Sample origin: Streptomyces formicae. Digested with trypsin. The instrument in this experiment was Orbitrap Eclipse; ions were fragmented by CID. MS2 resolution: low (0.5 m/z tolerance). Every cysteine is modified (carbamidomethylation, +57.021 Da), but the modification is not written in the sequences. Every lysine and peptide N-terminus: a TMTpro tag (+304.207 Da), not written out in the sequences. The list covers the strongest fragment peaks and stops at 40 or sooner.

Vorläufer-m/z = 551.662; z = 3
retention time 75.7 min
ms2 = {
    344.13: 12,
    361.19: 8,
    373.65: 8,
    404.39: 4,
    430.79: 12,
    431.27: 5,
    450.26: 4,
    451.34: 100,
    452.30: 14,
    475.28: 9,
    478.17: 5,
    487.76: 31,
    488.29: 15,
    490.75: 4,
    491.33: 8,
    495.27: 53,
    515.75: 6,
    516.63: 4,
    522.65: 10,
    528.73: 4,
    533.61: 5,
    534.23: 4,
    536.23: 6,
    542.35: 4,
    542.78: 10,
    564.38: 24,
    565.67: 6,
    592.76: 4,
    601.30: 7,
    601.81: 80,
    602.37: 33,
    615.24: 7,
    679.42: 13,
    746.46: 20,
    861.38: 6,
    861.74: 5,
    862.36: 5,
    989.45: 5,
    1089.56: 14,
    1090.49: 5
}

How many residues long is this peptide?
It contains 10 residues.

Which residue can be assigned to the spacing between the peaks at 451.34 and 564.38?
A residue mass of 113.08, that of leucine or isoleucine (L/I), matches the observed gap of 113.04.

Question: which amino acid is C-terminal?
K, lysine.

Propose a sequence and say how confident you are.
AVDGVDLDIK
Certainty: 99%

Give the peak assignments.
373.65 b5++, 431.27 b6++, 451.34 y1, 452.30 y1 isotope, 475.28 b2, 487.76 b7++, 495.27 y6-H2O++ or y6-NH3++, 536.23 b8-H2O++, 564.38 y2, 601.81 b9++, 679.42 y3, 746.46 b5, 861.38 b6, 1089.56 b8, 1090.49 b8 isotope